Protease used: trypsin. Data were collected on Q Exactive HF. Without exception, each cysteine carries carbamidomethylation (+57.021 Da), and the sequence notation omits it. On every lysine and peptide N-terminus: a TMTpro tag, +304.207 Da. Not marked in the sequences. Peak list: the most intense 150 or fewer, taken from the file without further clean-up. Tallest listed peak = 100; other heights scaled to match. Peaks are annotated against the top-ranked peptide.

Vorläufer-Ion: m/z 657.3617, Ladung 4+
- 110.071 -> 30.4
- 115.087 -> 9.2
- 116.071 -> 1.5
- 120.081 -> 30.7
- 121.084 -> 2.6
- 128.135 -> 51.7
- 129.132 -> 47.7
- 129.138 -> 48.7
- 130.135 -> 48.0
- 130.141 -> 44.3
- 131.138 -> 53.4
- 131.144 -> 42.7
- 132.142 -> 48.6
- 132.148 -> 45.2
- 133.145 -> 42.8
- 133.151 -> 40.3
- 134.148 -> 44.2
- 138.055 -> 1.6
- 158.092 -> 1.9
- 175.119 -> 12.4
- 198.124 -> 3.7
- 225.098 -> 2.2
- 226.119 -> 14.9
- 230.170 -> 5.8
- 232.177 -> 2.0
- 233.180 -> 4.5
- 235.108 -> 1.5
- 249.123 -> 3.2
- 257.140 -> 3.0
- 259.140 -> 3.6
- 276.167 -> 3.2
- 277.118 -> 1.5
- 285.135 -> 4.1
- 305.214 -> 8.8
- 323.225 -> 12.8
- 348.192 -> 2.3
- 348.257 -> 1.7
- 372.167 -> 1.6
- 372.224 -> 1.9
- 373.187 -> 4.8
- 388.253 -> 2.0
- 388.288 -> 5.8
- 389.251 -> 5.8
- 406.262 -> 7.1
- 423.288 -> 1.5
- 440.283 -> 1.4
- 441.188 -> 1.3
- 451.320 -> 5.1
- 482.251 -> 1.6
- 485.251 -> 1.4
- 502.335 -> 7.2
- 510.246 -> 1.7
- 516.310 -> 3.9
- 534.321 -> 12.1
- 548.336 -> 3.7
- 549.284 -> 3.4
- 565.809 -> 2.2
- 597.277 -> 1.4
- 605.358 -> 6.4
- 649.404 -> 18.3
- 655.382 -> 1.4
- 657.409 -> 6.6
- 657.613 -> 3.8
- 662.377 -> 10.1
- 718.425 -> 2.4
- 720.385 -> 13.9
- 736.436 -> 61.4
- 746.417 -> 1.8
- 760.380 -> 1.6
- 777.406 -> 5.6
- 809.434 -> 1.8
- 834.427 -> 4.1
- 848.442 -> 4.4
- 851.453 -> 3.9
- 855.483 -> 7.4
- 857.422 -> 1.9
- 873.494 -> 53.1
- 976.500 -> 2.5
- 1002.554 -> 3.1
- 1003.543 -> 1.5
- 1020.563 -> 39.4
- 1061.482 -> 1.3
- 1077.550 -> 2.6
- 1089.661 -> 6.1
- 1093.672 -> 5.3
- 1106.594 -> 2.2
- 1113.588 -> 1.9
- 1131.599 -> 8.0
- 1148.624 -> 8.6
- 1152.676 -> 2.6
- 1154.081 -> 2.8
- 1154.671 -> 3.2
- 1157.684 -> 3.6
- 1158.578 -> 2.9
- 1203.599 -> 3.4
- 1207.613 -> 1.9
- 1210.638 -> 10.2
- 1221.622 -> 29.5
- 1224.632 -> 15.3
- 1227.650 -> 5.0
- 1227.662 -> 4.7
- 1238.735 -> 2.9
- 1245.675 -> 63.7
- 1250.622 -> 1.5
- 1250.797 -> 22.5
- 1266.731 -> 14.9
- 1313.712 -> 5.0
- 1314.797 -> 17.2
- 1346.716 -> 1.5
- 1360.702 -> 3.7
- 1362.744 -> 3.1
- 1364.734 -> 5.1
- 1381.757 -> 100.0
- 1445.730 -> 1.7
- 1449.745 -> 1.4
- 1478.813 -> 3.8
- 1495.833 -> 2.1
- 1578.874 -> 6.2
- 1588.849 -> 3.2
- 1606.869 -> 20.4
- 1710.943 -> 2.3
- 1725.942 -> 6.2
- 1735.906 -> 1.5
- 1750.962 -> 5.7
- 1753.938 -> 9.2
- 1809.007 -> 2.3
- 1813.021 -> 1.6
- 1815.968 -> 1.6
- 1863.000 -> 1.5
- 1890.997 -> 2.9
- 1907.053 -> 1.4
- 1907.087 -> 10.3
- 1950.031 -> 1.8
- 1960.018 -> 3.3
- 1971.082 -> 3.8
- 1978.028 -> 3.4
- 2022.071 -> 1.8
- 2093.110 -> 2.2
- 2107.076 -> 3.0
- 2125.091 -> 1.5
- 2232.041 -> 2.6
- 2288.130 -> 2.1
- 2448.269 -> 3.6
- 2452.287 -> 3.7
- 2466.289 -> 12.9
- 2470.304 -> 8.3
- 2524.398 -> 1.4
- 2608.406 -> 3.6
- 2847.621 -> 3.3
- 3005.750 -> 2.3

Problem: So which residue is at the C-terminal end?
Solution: R, arginine.

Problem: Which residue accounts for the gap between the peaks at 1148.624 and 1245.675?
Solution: Delta = 97.051; match: proline (P) (residue mass 97.053).

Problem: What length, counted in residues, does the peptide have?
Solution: The peptide is 17 residues long.

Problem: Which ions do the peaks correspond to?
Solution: [(110.071, "imm. H"), (120.081, "imm. F"), (121.084, "imm. F iso1"), (128.135, "reporter ion"), (129.132, "reporter ion"), (129.138, "reporter ion"), (130.135, "reporter ion"), (130.141, "reporter ion"), (131.138, "reporter ion"), (131.144, "reporter ion"), (132.142, "reporter ion"), (132.148, "reporter ion"), (133.145, "reporter ion"), (133.151, "reporter ion"), (134.148, "reporter ion"), (158.092, "y1-NH3"), (175.119, "y1"), (198.124, "int PQ-CO"), (225.098, "int HS"), (226.119, "int PQ"), (235.108, "int SF"), (257.140, "int FH-CO"), (259.140, "y2-NH3"), (276.167, "y2"), (285.135, "int FH"), (305.214, "intact tag"), (348.192, "int SFI"), (372.167, "int FHS"), (372.224, "y3-NH3"), (373.187, "int PQF"), (389.251, "y3"), (406.262, "b1"), (485.251, "int HSFI"), (502.335, "y4"), (510.246, "int PQFH"), (516.310, "b2-H2O"), (534.321, "b2"), (548.336, "int KD"), (565.809, "y9-H2O²⁺"), (597.277, "int PQFHS"), (605.358, "b3"), (649.404, "y5"), (662.377, "int DNK"), (718.425, "y6-H2O"), (720.385, "b4"), (736.436, "y6"), (777.406, "int DNKD"), (834.427, "b5"), (855.483, "y7-H2O"), (873.494, "y7"), (1002.554, "y8-H2O"), (1003.543, "y8-NH3"), (1020.563, "y8"), (1131.599, "y9-NH3"), (1148.624, "y9"), (1227.662, "y10-H2O"), (1238.735, "a6"), (1245.675, "y10"), (1266.731, "b6"), (1313.712, "parent²⁺"), (1360.702, "y11"), (1364.734, "b7-NH3"), (1381.757, "b7"), (1478.813, "b8"), (1578.874, "a9"), (1588.849, "b9-H2O"), (1606.869, "b9"), (1725.942, "a10"), (1753.938, "b10"), (1863.000, "a11"), (1890.997, "b11"), (1907.053, "y13"), (1950.031, "a12"), (1960.018, "b12-H2O"), (1978.028, "b12"), (2022.071, "y14"), (2093.110, "y15"), (2107.076, "b13-H2O"), (2125.091, "b13")]

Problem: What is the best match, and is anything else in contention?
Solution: TQADNKDPQFHSFIITR
ID confidence: 99%

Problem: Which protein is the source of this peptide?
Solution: DENN domain containing 5B (Dennd5b, A0A8I5ZYN4), residues 90 to 106; the same sequence is also encoded elsewhere (other genes: 1).

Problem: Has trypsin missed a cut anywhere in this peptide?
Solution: 1: after K6.